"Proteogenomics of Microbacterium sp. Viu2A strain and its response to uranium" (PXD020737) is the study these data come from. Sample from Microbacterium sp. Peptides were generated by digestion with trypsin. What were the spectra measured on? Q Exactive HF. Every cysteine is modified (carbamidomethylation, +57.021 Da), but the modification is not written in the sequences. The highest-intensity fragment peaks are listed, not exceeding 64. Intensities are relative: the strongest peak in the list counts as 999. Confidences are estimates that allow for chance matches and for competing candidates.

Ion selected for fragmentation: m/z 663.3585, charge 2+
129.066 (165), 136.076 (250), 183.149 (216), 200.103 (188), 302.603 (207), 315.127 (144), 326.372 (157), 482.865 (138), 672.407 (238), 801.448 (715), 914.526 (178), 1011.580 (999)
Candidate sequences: {"AGADPLEIELAAR": "99%"}
Cleavages seen: 6 of 12; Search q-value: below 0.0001; Observed mass: 1324.702 Da; Residues whose order the peaks leave open: A1-G2, I8-R13
Fragment matches:
mz,ion
129.07,b2
200.10,b3
315.13,b4
672.41,y6
801.45,y7
914.53,y8
1011.58,y9